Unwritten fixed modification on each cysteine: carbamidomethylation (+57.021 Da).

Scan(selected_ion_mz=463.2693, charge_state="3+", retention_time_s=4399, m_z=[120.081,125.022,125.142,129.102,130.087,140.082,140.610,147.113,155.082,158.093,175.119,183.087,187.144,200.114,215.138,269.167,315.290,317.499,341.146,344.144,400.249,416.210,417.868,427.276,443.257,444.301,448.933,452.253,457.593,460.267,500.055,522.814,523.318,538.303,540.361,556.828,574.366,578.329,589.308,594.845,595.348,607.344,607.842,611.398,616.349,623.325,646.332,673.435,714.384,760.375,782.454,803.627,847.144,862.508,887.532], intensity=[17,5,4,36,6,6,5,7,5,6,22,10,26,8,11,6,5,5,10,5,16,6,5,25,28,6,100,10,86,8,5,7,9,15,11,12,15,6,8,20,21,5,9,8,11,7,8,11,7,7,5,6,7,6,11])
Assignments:
  120.081 Imm-F
  158.093 y1-NH3+
  175.119 y1+
  200.114 b1+
  400.249 y7++
  416.210 b7++
  427.276 y3-NH3+
  444.301 y3+
  457.593 parent-NH3+++
  460.267 b3+
  538.303 y9++
  540.361 y4-NH3+
  589.308 b4+
  594.845 y10++
  595.348 y10++ isotope
  607.344 b10++
  611.398 y5-NH3+
  646.332 b5+
  760.375 b6+
Proposed peptide: (+43.01)-RLFEGNALLRR [85%]
Monoisotopic mass: 1386.7844 Da | Backbone bonds with an ion: 9 of 10 | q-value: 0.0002 | Protein: Small ribosomal subunit protein uS4 (LOC113502023, A0A7E5WFJ6) | Location: 71-81 | Species: Trichoplusia ni | Observed mass: 1386.786 Da

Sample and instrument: The sample was taken from Trichoplusia ni. The sample: strain: High Five cells; material: purified recombinant human UBR4/KCMF1/CALM1 complex with copurified insect proteins; extract: HisTrap affinity and size-exclusion purification. Proteolysis: trypsin. Setup: Orbitrap Exploris 480, HCD.